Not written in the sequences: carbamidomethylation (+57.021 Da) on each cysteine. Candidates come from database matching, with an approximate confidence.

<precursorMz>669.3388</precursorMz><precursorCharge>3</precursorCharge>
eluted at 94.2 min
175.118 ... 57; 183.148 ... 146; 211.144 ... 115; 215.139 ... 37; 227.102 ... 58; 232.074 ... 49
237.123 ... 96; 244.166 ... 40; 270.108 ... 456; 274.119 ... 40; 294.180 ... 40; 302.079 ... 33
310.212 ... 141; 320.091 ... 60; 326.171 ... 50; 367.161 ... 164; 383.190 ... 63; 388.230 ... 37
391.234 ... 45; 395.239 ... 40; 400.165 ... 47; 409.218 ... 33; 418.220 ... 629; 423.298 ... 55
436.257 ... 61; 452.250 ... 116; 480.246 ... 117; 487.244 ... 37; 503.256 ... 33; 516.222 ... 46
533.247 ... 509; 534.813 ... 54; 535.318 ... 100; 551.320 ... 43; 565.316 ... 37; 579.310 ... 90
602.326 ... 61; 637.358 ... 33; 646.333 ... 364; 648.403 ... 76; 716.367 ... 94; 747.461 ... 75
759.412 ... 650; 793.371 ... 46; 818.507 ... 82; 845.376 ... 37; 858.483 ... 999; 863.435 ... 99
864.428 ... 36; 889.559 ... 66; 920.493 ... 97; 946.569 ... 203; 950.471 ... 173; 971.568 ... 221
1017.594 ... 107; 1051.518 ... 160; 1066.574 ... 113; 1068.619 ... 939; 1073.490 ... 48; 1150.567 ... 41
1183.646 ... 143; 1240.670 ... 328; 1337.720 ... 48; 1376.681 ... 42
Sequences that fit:
#1 ACVSVLPEVTSFNVDNVR [0.90]
Mods: only the fixed ones | Monoisotopic mass: 2004.9939 Da | Mass error: +0.3 ppm | Explained intensity: 10% | Backbone bonds with an ion: 11 of 17 | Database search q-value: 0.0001 | Protein match: T-complex protein 1 subunit theta (g.20738, A0A1B6FCW8) | Residues: 186-203
Assignments:
- 950.47: y8
- 1051.52: y9
- 863.44: y7
- 716.37: y6
- 602.33: y5
- 175.12: y1
- 232.07: b2
- 400.17: b4-H2O
- 1376.68: y12
- 1150.57: y10
- 388.23: y3
- 503.26: y4

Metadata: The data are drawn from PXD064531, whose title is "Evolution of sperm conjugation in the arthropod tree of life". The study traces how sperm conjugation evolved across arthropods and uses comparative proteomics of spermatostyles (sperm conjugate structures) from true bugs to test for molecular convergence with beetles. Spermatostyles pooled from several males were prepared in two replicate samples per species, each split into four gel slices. Conditions of this sample: organism: Cuerna striata; material: spermatostyles (pooled from several males); extract: SDS-PAGE gel slice, in-gel tryptic digest; fraction: gel slice 3. The peptides come from proteins digested with trypsin. Mass spectrometer: Orbitrap Fusion Lumos.